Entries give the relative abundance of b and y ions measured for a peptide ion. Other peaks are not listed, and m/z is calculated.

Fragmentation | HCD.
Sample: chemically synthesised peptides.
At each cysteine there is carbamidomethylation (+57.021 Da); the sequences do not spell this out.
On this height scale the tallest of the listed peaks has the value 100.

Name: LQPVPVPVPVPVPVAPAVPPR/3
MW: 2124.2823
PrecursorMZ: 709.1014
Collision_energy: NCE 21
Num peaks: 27
242.150 33 b2
318.695 16 y6²⁺
339.203 3 b3
354.214 8 y7²⁺
369.224 9 y3
438.271 18 b4
452.274 100 y9²⁺
550.335 55 y11²⁺
634.392 17 b6
636.383 37 y6
648.395 27 y13²⁺
707.420 9 y7
731.445 2 b7
746.456 11 y15²⁺
806.488 1 y8
830.513 38 b8
844.517 21 y17²⁺
903.541 66 y9
942.577 29 y19²⁺
1002.609 2 y10
1026.635 44 b10
1099.662 36 y11
1222.756 31 b12
1295.783 6 y13
1418.877 3 b14
1489.914 4 b15
1491.905 2 y15

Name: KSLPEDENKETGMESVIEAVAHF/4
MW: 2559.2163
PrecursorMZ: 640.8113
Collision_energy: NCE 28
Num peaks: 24
166.086 46 y1
216.134 4 b2
303.145 39 y2
329.218 24 b3
374.182 29 y3
393.711 21 y7²⁺
473.251 25 y4
530.243 5 b14³⁺
544.288 62 y5
555.314 5 b5
559.254 7 b15³⁺
636.309 13 b11²⁺
664.820 23 b12²⁺
670.341 5 b6
673.330 100 y6
730.340 33 b13²⁺
786.414 71 y7
794.862 32 b14²⁺
838.378 62 b15²⁺
885.483 5 y8
887.912 70 b16²⁺
944.454 10 b17²⁺
972.515 6 y9
1044.494 5 b19²⁺

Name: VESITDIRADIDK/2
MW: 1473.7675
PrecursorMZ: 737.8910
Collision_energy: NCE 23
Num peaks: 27
147.113 29 y1
229.118 36 b2
262.140 23 y2
316.150 22 b3
375.224 31 y3
429.234 6 b4
490.251 3 y4
523.777 5 y9²⁺
530.282 3 b5
561.288 4 y5
580.320 13 y10²⁺
623.836 100 y11²⁺
645.309 15 b6
664.838 5 b12²⁺
688.357 28 y12²⁺
717.389 10 y6
830.473 33 y7
914.494 4 b8
945.500 12 y8
985.531 3 b9
1046.548 34 y9
1100.558 32 b10
1159.632 6 y10
1213.642 15 b11
1246.664 29 y11
1328.669 21 b12
1375.706 2 y12

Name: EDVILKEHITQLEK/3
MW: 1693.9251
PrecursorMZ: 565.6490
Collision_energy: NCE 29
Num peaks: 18
147.113 32 y1
245.077 41 b2
276.155 13 y2
344.145 15 b3
389.239 5 y3
434.748 5 y7²⁺
499.269 9 y8²⁺
517.298 10 y4
563.317 44 y9²⁺
618.346 52 y5
619.859 100 y10²⁺
676.401 80 y11²⁺
725.935 34 y12²⁺
731.430 19 y6
783.448 16 y13²⁺
868.489 13 y7
997.531 17 y8
1125.626 4 y9

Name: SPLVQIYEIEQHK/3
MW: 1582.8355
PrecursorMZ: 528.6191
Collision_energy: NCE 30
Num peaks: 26
147.113 13 y1
185.092 41 b2
271.140 2 y4²⁺
284.172 33 y2
298.176 37 b3
327.682 20 y5²⁺
392.203 8 y6²⁺
397.245 27 b4
412.230 17 y3
473.735 24 y7²⁺
525.303 50 b5
530.277 14 y8²⁺
541.273 60 y4
594.306 30 y9²⁺
638.387 59 b6
643.841 58 y10²⁺
654.357 78 y5
700.383 52 y11²⁺
748.909 13 y12²⁺
783.400 95 y6
801.451 9 b7
930.493 9 b8
946.463 100 y7
1059.547 37 y8
1187.605 13 y9
1286.674 1 y10

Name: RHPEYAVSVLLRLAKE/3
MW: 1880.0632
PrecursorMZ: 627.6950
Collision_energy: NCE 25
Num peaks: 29
148.060 60 y1
276.155 33 y2
294.167 10 b2
342.167 15 b5²⁺
347.193 9 y3
377.685 46 b6²⁺
421.777 9 y7²⁺
427.219 34 b7²⁺
470.735 39 b8²⁺
514.827 29 y9²⁺
520.263 18 b4
520.270 18 b9²⁺
564.361 12 y10²⁺
576.812 19 b10²⁺
616.378 14 y5
633.354 12 b11²⁺
711.404 20 b12²⁺
729.462 36 y6
754.363 54 b6
767.946 18 b13²⁺
803.465 100 b14²⁺
842.546 41 y7
853.432 22 b7
862.988 12 y15²⁺
867.512 54 b15²⁺
940.464 14 b8
941.614 10 y8
1028.646 36 y9
1039.532 13 b9

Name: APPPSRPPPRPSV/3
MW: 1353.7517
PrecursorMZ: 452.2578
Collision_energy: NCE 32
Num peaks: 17
169.097 7 b2
205.118 1 y2
266.150 1 b3
302.171 1 y3
363.203 1 b4
375.219 1 y7²⁺
453.269 1 y8²⁺
496.785 1 y9²⁺
545.312 19 y10²⁺
555.325 1 y5
575.828 1 b11²⁺
593.838 100 y11²⁺
642.365 5 y12²⁺
652.378 1 y6
749.430 5 y7
992.564 1 y9
1089.616 1 y10

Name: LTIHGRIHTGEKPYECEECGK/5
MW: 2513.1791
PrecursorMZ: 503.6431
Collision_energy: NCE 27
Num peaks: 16
147.113 31 y1
204.134 49 y2
215.139 56 b2
364.165 90 y3
464.777 25 b8²⁺
493.208 57 y4
578.309 33 b15³⁺
622.250 40 y5
631.653 52 b16³⁺
674.667 55 b17³⁺
683.975 100 y17³⁺
717.681 28 b18³⁺
729.662 91 y18³⁺
782.281 25 y6
793.827 22 y13²⁺
911.323 25 y7

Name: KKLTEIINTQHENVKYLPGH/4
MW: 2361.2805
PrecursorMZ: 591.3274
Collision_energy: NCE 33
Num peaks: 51
129.102 60 b2²⁺
156.077 70 y1
213.098 14 y2
257.197 8 b2
293.653 1 y5²⁺
300.689 2 b5²⁺
310.151 100 y3
357.231 5 b6²⁺
357.700 2 y6²⁺
370.281 6 b3
398.540 1 y10³⁺
407.235 1 y7²⁺
413.773 1 b7²⁺
423.235 12 y4
441.226 1 y11³⁺
464.256 1 y8²⁺
470.795 1 b8²⁺
471.329 2 b4
474.909 2 y12³⁺
512.923 2 y13³⁺
521.319 1 b9²⁺
528.777 2 y9²⁺
550.618 2 y14³⁺
586.298 6 y5
588.313 2 y15³⁺
597.307 12 y10²⁺
600.372 10 b5
647.358 1 b16³⁺
653.878 1 b11²⁺
661.336 2 y11²⁺
665.009 1 y17³⁺
702.704 1 y18³⁺
711.860 5 y12²⁺
713.456 17 b6
718.399 1 b12²⁺
736.411 1 b19³⁺
745.402 2 y19³⁺
768.881 11 y13²⁺
775.420 4 b13²⁺
813.462 1 y7
824.954 3 b14²⁺
825.423 6 y14²⁺
881.965 2 y15²⁺
889.002 1 b15²⁺
927.505 1 y8
940.583 1 b8
946.487 1 y16²⁺
997.010 1 y17²⁺
1041.630 1 b9
1056.547 2 y9
1193.606 1 y10

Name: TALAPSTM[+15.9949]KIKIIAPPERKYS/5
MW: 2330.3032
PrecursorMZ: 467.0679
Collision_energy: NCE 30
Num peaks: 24
106.050 9 y1
173.092 48 b2
269.113 3 y2
277.158 5 y4²⁺
286.176 16 b3
357.213 8 b4
390.206 4 y6²⁺
434.591 3 y11³⁺
438.732 100 y7²⁺
474.251 25 y8²⁺
530.793 10 y9²⁺
553.309 4 y4
563.996 3 y14³⁺
587.335 8 y10²⁺
593.674 2 b17³⁺
597.678 7 y15³⁺
626.689 21 y16³⁺
651.382 9 y11²⁺
659.040 33 y17³⁺
682.719 8 y18³⁺
779.405 33 y6
876.457 58 y7
947.495 21 y8
1060.579 7 y9

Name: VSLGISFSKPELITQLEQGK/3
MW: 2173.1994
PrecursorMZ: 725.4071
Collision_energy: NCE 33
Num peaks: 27
147.113 36 y1
187.108 100 b2
204.134 56 y2
300.192 6 b3
332.193 53 y3
357.213 77 b4
461.235 49 y4
470.297 14 b5
557.329 8 b6
573.314 8 b11²⁺
574.320 55 y5
628.348 15 y11²⁺
692.396 17 y12²⁺
702.378 32 y6
704.398 8 b7
735.912 12 y13²⁺
736.922 14 b14²⁺
803.426 99 y7
809.446 20 y14²⁺
852.962 53 y15²⁺
909.504 17 y16²⁺
916.510 25 y8
938.015 44 y17²⁺
994.557 60 y18²⁺
1038.073 9 y19²⁺
1255.689 100 y11
1258.704 14 b12

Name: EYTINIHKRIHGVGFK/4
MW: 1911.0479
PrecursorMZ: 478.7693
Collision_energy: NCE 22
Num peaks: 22
147.113 2 y1
254.150 1 y5²⁺
293.113 2 b2
294.181 1 y2
347.882 1 y9³⁺
351.203 1 y3
393.568 3 y10³⁺
394.161 1 b3
431.263 6 y11³⁺
450.271 1 y4
457.272 1 y8²⁺
469.277 76 y12³⁺
506.972 47 y13³⁺
521.319 2 y9²⁺
540.655 100 y14³⁺
589.321 1 b15³⁺
589.849 3 y10²⁺
595.009 4 y15³⁺
644.352 1 y6
646.391 1 y11²⁺
703.412 4 y12²⁺
759.954 1 y13²⁺